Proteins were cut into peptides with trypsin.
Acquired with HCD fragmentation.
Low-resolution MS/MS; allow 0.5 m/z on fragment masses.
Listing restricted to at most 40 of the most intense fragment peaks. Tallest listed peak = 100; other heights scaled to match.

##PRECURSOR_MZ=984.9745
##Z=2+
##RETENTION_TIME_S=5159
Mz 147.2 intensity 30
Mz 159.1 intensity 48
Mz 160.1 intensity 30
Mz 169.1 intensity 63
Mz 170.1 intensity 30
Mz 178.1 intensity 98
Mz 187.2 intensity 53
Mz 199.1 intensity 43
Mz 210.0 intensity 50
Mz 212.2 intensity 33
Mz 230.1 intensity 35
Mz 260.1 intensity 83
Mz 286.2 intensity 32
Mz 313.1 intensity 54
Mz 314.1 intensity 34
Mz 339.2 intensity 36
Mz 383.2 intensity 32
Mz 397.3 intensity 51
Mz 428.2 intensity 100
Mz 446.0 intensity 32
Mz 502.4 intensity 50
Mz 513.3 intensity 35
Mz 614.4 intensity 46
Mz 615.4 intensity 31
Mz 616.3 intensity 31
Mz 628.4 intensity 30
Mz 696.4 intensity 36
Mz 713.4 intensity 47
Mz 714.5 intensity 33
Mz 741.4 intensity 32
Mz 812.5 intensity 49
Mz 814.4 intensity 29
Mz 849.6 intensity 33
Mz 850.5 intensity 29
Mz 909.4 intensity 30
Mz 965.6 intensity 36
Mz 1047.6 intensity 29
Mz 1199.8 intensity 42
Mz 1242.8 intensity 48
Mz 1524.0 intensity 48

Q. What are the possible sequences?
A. GESGDPALDYDYALLELK (0.99)

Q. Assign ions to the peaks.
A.
147.2  y1
260.1  y2
502.4  y4
849.6  y7
1242.8  y10
1524.0  y13
187.2  b2
446.0  b5
614.4  b7
169.1  b2-H2O
313.1  b4-H2O
428.2  b5-H2O
159.1  a2
814.4  a9

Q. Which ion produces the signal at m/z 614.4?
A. At m/z 614.4 the ion is b7, which denotes the first 7 residues (GESGDPA), charge 1+.

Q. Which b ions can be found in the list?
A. b2, b5 and b7.